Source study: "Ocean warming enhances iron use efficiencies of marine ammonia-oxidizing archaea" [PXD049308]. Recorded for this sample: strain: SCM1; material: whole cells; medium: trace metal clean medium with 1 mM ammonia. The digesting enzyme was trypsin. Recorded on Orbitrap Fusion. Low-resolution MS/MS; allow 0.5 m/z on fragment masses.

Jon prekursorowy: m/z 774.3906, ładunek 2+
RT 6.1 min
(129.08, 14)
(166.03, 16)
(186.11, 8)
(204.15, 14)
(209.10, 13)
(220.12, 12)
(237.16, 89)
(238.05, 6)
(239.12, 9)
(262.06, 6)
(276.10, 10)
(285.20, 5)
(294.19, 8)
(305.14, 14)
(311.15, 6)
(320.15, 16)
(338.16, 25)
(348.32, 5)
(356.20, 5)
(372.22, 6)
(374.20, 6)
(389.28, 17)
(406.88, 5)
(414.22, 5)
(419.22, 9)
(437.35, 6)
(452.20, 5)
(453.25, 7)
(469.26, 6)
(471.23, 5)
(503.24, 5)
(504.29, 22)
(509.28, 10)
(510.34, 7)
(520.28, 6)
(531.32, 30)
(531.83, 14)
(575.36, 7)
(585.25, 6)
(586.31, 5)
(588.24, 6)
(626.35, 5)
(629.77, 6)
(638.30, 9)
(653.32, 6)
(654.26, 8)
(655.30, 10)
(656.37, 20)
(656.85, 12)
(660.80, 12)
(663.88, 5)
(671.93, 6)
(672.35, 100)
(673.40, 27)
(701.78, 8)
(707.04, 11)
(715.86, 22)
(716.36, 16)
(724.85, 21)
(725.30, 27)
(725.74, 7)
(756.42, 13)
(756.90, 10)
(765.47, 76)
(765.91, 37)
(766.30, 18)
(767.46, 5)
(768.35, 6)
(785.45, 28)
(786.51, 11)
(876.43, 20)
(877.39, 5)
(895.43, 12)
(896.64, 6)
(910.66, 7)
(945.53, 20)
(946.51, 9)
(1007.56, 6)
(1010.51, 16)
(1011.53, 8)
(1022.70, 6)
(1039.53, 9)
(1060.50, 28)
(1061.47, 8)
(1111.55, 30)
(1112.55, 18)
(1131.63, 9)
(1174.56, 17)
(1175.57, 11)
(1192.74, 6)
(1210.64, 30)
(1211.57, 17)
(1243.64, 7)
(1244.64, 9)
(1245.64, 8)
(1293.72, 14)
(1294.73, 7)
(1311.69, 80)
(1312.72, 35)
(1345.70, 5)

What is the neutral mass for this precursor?
1546.767 Da; that is (m/z − 1.00728) times 2.

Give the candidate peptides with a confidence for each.
1. VHTVTDKEEGFTGK - near certain, 99%

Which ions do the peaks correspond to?
129.08 -> y1-H2O+, 186.11 -> y2-H2O+, 204.15 -> y2+, 209.10 -> a2+, 237.16 -> b2+, 305.14 -> y3+, 320.15 -> b3-H2O+, 338.16 -> b3+, 419.22 -> b4-H2O+, 437.35 -> b4+, 452.20 -> y4+, 509.28 -> y5+, 520.28 -> b5-H2O+, 638.30 -> y6+, 653.32 -> b6+, 656.37 -> y12++, 724.85 -> y13++, 765.47 -> parent-H2O++, 895.43 -> y8+, 1010.51 -> y9+, 1011.53 -> y9+ 13C, 1039.53 -> b9+, 1111.55 -> y10+, 1112.55 -> y10+ 13C, 1192.74 -> y11-H2O+, 1210.64 -> y11+, 1211.57 -> y11+ 13C, 1243.64 -> b11+, 1311.69 -> y12+, 1312.72 -> y12+ 13C

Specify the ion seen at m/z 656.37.
Identity of m/z 656.37: y12++ - the last 12 residues (TVTDKEEGFTGK), charge 2+.

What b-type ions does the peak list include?
b2, b3, b4, b6, b9 and b11.

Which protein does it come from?
Uncharacterized protein (Nmar_0478, A9A188), residues 295 to 308.

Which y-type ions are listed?
y2, y3, y4, y5, y6, y8, y9, y10, y11, y12 and y13.